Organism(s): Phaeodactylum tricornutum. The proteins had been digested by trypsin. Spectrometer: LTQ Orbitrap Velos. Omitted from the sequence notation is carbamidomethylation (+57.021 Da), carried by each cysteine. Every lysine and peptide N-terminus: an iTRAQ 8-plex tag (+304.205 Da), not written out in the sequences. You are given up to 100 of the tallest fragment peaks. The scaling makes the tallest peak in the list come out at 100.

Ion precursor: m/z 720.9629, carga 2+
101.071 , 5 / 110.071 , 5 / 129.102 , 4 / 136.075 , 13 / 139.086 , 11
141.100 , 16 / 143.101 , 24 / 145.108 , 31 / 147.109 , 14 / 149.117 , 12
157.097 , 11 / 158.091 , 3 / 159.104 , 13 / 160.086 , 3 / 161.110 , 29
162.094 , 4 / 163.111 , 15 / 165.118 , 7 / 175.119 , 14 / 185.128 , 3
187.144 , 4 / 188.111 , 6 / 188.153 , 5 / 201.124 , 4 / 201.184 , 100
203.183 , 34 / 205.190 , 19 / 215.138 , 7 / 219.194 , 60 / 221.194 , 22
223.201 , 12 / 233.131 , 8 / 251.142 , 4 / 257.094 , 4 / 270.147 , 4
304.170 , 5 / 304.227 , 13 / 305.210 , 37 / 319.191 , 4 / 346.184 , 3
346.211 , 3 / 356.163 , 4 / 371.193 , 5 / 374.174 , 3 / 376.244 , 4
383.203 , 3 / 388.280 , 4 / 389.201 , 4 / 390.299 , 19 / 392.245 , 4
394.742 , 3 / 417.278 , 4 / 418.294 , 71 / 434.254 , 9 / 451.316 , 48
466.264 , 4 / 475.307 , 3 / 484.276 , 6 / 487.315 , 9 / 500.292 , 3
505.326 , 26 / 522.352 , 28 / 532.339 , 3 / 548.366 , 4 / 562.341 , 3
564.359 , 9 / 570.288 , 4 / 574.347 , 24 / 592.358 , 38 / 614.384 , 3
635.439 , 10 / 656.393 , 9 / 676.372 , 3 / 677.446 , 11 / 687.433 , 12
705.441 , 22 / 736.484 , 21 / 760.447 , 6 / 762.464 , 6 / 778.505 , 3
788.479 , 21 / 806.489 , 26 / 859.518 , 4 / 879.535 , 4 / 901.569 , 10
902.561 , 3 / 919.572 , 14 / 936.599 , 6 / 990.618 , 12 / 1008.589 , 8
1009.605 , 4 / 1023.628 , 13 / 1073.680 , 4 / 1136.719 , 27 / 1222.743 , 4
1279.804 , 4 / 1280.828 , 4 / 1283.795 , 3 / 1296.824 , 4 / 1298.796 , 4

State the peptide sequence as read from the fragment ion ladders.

Converting the precursor at m/z 720.9629 (2+) to neutral mass gives 1439.911 Da.

The y series is read from the C-terminus and starts from water plus a proton (19.018):
y1 451.316: +432.298 = K(+304.21)
y2 522.352: +71.036 = A
y3 635.439: +113.087 = L/I
y4 736.484: +101.045 = T
y6 936.599: +200.115 = a gap that fits L/I + S, or T + V (order open)
y7 1023.628: +87.029 = S
MH+ - last y ion: 417.29 = L/I with the terminal +304.21

b fragments, read from the N-terminus, starting with one proton (1.007):
b1 418.294: +417.287 = L/I with the terminal +304.21
b2 505.326: +87.032 = S
b3 592.358: +87.032 = S
b4 705.441: +113.083 = L/I
b5 806.489: +101.048 = T
b6 919.572: +113.083 = L/I
b7 990.618: +71.046 = A
Delta mass, final b ion to full peptide (MH+ minus water): 432.29 = K(+304.21)

It matches LSSITLAK, which is 1439.917 Da by calculation. These steps cannot tell L from I.

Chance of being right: 99%
Fragment assignments:
tag ion 305.21
internal-SSIT 389.20
a_1 390.30
b_1 418.29
y_1 451.32
b_2-H2O 487.32
b_2 505.33
y_2 522.35
a_3 564.36
b_3-H2O 574.35
b_3 592.36
y_3 635.44
a_4 677.45
b_4-H2O 687.43
b_4 705.44
y_4 736.48
b_5-H2O 788.48
b_5 806.49
b_6-H2O 901.57
b_6 919.57
y_6 936.60
b_7 990.62
y_7 1023.63